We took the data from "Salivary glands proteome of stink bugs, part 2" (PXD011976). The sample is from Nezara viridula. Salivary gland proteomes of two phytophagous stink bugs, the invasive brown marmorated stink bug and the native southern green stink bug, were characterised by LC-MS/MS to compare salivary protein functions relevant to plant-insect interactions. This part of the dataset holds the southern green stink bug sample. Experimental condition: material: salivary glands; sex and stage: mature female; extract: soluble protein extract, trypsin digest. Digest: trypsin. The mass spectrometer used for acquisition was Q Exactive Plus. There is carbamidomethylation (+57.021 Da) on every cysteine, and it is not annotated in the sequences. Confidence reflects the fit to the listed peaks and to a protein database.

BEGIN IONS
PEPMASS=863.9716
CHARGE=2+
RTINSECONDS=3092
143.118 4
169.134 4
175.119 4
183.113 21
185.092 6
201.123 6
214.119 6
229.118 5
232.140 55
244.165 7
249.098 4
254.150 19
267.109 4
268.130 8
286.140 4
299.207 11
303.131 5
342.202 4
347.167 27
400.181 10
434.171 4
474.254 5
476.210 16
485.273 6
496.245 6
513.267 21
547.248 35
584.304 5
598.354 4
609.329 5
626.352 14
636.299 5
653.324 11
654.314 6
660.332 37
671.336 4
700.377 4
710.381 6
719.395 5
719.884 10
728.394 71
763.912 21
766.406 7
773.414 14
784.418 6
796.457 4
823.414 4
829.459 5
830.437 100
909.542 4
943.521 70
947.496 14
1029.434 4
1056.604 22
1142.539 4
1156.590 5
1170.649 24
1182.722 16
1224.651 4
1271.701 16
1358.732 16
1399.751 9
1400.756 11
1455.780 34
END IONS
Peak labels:
  175.119 y1
  232.140 y2
  347.167 y3
  476.210 y4
  547.248 y5
  660.332 y6
  773.414 y7
  830.437 y8
  943.521 y9
  1056.604 y10
  1170.649 y11
  1271.701 y12
  1358.732 y13
  1455.780 y14
  728.394 y14²⁺
  763.912 y15²⁺
  201.123 b2
  671.336 b7
  784.418 b8
  719.395 y14-H2O²⁺
  719.884 y14-NH3²⁺
  183.113 b2-H2O
  254.150 b3-H2O
  653.324 b7-H2O
  654.314 b7-NH3
  766.406 b8-H2O
  244.165 a3
  185.092 internal PS
  268.130 internal PST-H2O
  286.140 internal PST
  303.131 internal STN
  400.181 internal PSTN
  513.267 internal PSTNL
  626.352 internal PSTNLL
Possible peptides:
* LSAPSTNLLGLLAEN(+0.98)GR (prob. 0.99)
Elemental formula: C74H127N21O26
Mass error: +1.5 ppm
Cleavages seen: 15 of 16
Organism: Nezara viridula
Observed mass: 1725.929 Da
Residues whose order the peaks leave open: L1-S2